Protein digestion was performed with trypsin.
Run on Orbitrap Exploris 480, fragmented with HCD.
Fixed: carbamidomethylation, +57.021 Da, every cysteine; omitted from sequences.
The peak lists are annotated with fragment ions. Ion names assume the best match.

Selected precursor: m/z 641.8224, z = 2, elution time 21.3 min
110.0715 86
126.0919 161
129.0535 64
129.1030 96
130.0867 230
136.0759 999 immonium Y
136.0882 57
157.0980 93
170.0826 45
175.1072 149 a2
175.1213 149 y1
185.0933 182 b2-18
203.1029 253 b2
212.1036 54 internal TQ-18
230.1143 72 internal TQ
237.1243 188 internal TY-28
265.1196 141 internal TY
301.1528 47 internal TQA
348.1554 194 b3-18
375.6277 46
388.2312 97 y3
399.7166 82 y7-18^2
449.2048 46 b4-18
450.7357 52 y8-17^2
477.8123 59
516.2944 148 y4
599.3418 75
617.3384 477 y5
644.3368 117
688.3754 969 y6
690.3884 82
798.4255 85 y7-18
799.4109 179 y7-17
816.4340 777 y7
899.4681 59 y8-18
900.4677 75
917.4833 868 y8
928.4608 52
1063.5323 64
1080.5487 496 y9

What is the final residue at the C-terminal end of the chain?
Arginine [R].

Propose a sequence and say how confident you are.
TTYTQATQNVR
How sure: 0.99

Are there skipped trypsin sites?
The peptide contains none.

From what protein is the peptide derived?
Pancreatic triacylglycerol lipase (Pnlip, Q6P8U6), residues 129 to 139 (shared; other genes: 1).

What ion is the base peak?
m/z 136.0759 represents immonium Y, namely the immonium ion of tyrosine.

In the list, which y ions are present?
y1, y3, y4, y5, y6, y7, y8 and y9.